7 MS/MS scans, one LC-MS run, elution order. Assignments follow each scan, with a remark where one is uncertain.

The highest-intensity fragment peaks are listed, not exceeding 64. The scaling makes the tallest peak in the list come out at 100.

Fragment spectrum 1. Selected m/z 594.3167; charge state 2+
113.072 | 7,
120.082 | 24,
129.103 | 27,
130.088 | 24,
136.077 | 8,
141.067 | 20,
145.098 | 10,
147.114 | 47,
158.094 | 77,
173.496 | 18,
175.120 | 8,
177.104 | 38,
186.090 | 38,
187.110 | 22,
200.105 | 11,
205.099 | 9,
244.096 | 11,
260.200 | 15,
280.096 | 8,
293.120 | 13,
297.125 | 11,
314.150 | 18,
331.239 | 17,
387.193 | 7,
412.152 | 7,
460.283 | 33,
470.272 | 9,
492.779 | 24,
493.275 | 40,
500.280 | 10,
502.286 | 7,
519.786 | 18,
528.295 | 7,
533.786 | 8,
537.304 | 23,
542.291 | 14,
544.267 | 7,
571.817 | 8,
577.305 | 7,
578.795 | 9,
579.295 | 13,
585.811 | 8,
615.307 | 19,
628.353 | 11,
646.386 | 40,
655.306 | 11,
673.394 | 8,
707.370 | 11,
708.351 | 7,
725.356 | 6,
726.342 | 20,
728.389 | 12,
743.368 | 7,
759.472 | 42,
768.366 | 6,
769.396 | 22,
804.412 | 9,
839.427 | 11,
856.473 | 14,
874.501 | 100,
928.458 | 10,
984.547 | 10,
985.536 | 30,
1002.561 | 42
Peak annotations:
147.114: y1+ +K
260.200: y2+ +I
331.239: y3+ +A
460.283: y4+ +E
646.386: y5+ +K(+58.01)
759.472: y6+ +L
874.501: y7+ +D
1002.561: y8+ +Q
537.304: y9++ +A
186.090: b2+ +NA
314.150: b3+ +Q
928.458: b8+
129.103: y1-H2O+
130.088: y1-NH3+
984.547: y8-H2O+
985.536: y8-NH3+
492.779: y8-H2O++
493.275: y8-NH3++
528.295: y9-H2O++
297.125: b3-NH3+
412.152: b4-NH3+
158.094: a2+
585.811: precursor-NH3++
200.105: AQ internal
244.096: QD internal
387.193: K(+58.01)EA internal
500.280: LK(+58.01)EA internal
544.267: DLK(+58.01)E internal
Proposed peptide: NAQDLK(+58.01)EAIK (likely, 75%)

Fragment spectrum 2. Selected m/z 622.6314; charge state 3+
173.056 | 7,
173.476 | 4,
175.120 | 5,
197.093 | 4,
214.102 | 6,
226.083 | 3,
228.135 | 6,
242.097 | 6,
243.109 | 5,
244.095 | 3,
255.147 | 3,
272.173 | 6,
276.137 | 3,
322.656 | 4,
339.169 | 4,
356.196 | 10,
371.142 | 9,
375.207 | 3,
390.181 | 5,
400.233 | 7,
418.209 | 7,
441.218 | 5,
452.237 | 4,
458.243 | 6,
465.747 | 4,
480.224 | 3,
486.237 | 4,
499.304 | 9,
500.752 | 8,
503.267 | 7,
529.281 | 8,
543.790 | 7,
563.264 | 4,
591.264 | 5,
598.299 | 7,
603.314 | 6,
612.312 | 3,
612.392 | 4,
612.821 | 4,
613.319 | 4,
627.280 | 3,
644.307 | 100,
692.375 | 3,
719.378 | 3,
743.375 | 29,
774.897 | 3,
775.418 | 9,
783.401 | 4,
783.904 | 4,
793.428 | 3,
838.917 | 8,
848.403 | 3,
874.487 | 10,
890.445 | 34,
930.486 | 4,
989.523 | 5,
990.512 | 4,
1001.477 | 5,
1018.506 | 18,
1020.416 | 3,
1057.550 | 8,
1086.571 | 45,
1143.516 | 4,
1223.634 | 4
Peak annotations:
175.120: y1+ +R
272.173: y2+ +P
400.233: y3+ +Q
499.304: y4+ +V
612.392: y5+ +L
775.418: y6+ +M(+31.99)
874.487: y7+ +V
989.523: y8+ +D
1086.571: y9+ +P
543.790: y9++
1223.634: y10+ +H
612.312: y10++
783.401: y13++ +ENV
173.056: b2+ +GD
255.147: y2-NH3+
603.314: y10-H2O++
774.897: y13-NH3++
838.917: y14-NH3++
480.224: ENVH internal
783.904: y13++ 13C
Proposed peptide: GDQENVHPDVM(+31.99)LVQPR (very likely, 90%)

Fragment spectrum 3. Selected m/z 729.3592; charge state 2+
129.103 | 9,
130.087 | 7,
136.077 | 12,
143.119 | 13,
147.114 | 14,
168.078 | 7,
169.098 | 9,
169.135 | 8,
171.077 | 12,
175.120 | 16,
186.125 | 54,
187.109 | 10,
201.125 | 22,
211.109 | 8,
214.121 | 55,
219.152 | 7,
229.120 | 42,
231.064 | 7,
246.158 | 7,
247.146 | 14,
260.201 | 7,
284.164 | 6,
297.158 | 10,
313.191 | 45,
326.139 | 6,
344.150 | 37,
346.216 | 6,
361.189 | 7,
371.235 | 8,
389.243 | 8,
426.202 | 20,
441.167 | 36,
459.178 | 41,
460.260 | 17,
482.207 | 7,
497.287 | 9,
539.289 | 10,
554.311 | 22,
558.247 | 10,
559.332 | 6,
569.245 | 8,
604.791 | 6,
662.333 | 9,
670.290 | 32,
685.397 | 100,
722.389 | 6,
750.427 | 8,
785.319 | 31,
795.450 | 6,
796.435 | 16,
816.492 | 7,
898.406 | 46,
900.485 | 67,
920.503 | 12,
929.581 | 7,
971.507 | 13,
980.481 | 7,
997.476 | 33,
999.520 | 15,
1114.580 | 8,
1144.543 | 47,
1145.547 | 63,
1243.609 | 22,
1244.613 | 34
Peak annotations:
147.114: y1+ +K
260.201: y2+ +L
389.243: y3+ +E
685.397: y6+ +PAQ
900.485: y8+ +SQ
1114.580: y10+ +DV
229.120: b2+ +(+27.99)-SL
344.150: b3+ +D
459.178: b4+ +D
558.247: b5+ +V
129.103: y1-H2O+
130.087: y1-NH3+
371.235: y3-H2O+
795.450: y7-H2O+
796.435: y7-NH3+
211.109: b2-H2O+
326.139: b3-H2O+
441.167: b4-H2O+
201.125: a2+
297.158: QPA internal
426.202: PAQE internal
539.289: PAQEL internal
Proposed peptide: (+27.99)-SLDDVSQPAQELK (likely, 65%) or S(+27.99)LDDVSQPAQELK (long shot, 20%)
Positional isomers that this scan does not fully resolve.

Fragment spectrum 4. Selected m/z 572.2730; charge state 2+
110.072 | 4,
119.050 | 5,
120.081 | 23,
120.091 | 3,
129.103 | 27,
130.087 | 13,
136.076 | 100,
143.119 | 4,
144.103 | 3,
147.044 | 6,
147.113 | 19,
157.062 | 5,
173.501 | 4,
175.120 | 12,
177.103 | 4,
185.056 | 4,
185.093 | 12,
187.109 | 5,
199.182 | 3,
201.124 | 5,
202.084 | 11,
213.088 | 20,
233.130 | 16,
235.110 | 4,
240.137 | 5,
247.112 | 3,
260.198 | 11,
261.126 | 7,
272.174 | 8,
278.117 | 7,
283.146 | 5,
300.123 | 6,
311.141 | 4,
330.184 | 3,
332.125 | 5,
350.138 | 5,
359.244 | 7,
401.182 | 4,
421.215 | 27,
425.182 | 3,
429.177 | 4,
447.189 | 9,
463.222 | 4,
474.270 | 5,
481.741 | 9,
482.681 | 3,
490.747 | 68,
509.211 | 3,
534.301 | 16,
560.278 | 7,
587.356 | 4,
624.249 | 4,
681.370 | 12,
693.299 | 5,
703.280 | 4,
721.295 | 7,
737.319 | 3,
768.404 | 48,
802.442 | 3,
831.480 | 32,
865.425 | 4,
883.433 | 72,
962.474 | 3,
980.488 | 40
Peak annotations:
147.113: y1+ +K
260.198: y2+ +L
421.215: y3+ +C(+58.01)
534.301: y4+ +I
681.370: y5+ +F
768.404: y6+ +S
883.433: y7+ +N(+0.98)
980.488: y8+ +P
490.747: y8++
261.126: b2+ +YP
129.103: y1-H2O+
130.087: y1-NH3+
865.425: y7-H2O+
962.474: y8-H2O+
481.741: y8-H2O++
233.130: a2+
185.093: PN(+0.98)-CO internal
213.088: PN(+0.98) internal
235.110: SF internal
300.123: PN(+0.98)S internal
332.125: N(+0.98)SF-H2O internal
350.138: N(+0.98)SF internal
447.189: PN(+0.98)SF internal
463.222: N(+0.98)SFI internal
509.211: SFIC(+58.01) internal
560.278: PN(+0.98)SFI internal
721.295: PN(+0.98)SFIC(+58.01) internal
120.081: F immonium
136.076: Y immonium
Proposed peptide: YPN(+0.98)SFIC(+58.01)LK (near certain, 99%)

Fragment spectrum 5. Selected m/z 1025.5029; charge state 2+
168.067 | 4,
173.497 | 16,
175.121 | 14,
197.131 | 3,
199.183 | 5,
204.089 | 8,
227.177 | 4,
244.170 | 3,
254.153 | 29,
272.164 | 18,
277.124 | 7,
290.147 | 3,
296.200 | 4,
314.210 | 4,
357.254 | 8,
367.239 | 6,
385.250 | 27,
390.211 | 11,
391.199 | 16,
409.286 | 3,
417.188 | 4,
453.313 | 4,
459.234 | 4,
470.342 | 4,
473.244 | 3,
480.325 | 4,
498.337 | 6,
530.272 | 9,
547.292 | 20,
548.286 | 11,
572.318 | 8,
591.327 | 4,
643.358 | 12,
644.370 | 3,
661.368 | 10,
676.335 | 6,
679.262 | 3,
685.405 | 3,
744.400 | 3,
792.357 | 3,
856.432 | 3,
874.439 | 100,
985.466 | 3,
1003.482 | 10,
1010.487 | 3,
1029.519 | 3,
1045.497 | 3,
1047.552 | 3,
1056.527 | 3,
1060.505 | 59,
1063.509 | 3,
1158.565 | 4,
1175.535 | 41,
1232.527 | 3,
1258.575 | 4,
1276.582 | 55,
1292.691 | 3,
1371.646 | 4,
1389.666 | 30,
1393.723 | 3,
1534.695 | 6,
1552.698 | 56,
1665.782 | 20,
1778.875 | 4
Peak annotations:
175.121: y1+ +R
290.147: y2+ +D
391.199: y3+ +T
547.292: y5+ +GV
676.335: y6+ +E
874.439: y8+ +PT
1003.482: y9+ +E
1060.505: y10+ +G
1175.535: y11+ +D
1276.582: y12+ +T
1389.666: y13+ +L
1552.698: y14+ +M(+31.99)
1665.782: y15+ +I
1778.875: y16+ +L
272.164: b3+ +ASI
385.250: b4+ +L
498.337: b5+ +I
661.368: b6+ +M(+31.99)
1047.552: b10+
473.244: y4-NH3+
856.432: y8-H2O+
985.466: y9-H2O+
1258.575: y12-H2O+
1371.646: y13-H2O+
1534.695: y14-H2O+
254.153: b3-H2O+
367.239: b4-H2O+
480.325: b5-H2O+
643.358: b6-H2O+
244.170: a3+
357.254: a4+
470.342: a5+
199.183: IL-CO internal
227.177: IL internal
277.124: IM(+31.99) internal
296.200: SIL-H2O internal
314.210: SIL internal
390.211: LIM(+31.99) internal
Proposed peptide: ASILIM(+31.99)LTDGEPTEGVTDR (very likely, 90%)

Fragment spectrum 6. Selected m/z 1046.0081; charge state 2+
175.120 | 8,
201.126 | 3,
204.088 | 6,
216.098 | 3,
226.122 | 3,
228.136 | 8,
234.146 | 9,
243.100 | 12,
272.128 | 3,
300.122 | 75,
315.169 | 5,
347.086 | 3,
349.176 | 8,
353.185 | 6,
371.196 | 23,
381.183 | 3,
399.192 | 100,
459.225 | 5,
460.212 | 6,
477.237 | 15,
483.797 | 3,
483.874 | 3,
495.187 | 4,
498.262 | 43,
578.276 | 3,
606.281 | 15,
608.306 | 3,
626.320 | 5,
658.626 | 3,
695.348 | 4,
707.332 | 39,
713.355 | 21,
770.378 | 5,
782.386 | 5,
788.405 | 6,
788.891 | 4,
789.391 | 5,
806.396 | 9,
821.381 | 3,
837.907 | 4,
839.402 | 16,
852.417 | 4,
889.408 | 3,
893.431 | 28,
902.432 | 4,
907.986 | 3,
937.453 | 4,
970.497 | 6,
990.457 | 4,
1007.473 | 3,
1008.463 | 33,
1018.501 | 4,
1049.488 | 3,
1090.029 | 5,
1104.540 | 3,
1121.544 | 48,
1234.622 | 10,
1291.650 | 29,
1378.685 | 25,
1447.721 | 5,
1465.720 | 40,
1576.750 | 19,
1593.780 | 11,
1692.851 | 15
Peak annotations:
234.146: y2+ +SK
349.176: y3+ +D
477.237: y4+ +Q
606.281: y5+ +E
707.332: y6+ +T
806.396: y7+ +V
893.431: y8+ +S
1008.463: y9+ +D
1121.544: y10+ +L
1234.622: y11+ +I
1291.650: y12+ +G
1378.685: y13+ +S
1465.720: y14+ +S
1593.780: y15+ +Q
1692.851: y16+ +V
243.100: b2+ +(+27.99)-VD
300.122: b3+ +G
399.192: b4+ +V
498.262: b5+ +V
626.320: b6+ +Q
713.355: b7+ +S
970.497: b10+ +SGI
459.225: y4-H2O+
460.212: y4-NH3+
990.457: y9-H2O+
1447.721: y14-H2O+
1576.750: y15-NH3+
381.183: b4-H2O+
608.306: b6-H2O+
695.348: b7-H2O+
839.402: b9-H2O+
272.128: a3+
371.196: a4+
201.126: VT internal
228.136: VQ internal
315.169: VQS internal
Proposed peptide: (+27.99)-VDGVVQSSGILDSVTEQDSK (very likely, 85%)

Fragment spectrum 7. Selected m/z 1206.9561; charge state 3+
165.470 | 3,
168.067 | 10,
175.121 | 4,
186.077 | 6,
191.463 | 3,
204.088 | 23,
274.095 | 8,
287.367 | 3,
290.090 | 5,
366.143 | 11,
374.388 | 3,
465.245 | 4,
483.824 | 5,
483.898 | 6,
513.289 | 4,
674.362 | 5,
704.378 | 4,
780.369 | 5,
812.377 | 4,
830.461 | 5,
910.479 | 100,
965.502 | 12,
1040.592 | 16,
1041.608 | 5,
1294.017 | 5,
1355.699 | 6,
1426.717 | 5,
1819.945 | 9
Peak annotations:
175.121: y1+ +R
674.362: y8+
830.461: y10+ +GV
1040.592: y12+ +PL
1355.699: y15+ +GEE
1426.717: y16+ +A
1819.945: y20+
910.479: y20++
513.289: y6-NH3+
965.502: y21-H2O++
Proposed peptide: GLDYYTGVIYEAVLLQPPAQAGEEPLGVGSVAAGGR as its M+1 isotope (toss-up, 60%)

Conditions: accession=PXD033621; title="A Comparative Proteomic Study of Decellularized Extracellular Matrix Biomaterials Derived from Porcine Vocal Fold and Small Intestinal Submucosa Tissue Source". Sample organism: Sus scrofa. Sample details: material: small intestinal submucosa; treatment: decellularized (commercial). The proteins were cleaved with trypsin. Acquired on Orbitrap Fusion.